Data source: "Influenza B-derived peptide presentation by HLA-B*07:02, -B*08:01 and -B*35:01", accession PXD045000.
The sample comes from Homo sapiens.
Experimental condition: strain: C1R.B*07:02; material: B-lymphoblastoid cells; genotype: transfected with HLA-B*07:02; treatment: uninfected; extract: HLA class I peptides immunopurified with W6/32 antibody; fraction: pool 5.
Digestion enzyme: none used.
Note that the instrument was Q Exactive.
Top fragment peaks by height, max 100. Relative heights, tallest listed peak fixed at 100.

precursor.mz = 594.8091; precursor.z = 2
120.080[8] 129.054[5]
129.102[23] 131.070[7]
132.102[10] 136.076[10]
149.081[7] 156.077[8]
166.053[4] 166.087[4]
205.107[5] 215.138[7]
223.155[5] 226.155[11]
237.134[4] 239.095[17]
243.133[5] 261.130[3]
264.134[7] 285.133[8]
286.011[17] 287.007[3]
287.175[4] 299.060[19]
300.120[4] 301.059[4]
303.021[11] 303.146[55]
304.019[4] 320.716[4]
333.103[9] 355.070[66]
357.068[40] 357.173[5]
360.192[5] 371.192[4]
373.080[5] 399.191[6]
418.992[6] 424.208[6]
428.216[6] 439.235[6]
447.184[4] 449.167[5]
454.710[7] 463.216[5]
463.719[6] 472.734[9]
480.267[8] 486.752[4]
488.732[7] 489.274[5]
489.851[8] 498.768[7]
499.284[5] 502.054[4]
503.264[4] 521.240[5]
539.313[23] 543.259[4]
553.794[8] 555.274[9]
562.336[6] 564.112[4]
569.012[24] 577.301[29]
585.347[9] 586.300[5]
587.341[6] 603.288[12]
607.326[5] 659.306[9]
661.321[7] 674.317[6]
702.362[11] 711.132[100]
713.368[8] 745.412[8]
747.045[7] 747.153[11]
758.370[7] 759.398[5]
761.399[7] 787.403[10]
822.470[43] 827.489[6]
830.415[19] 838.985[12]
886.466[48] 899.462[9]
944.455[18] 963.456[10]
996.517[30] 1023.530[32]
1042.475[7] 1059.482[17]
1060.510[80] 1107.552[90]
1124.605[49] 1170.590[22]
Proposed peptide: KPSDVM(ox)LVHF 0.99
Formula: C54H85N13O15S
Monoisotopic mass: 1187.6009 Da
Mass error: +2.3 ppm
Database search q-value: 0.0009
Precursor neutral mass: 1187.604 Da
Residues the ladder does not order: S3-D4, V5-M6
Peak labels: 120.080 -> immonium F, 166.087 -> y1, 226.155 -> b2, 285.133 -> y2-18, 300.120 -> internal PSD, 303.146 -> y2, 360.192 -> internal VM(ox)L, 428.216 -> b4, 449.167 -> internal SDVM(ox), 503.264 -> b9-18^2, 586.300 -> precursor-17^2, 659.306 -> internal PSDVM(ox)L, 674.317 -> b6, 761.399 -> y6, 787.403 -> b7, 822.470 -> b8-64, 886.466 -> b8, 899.462 -> y8-64, 963.456 -> y8, 996.517 -> y9-64, 1023.530 -> b9, 1060.510 -> y9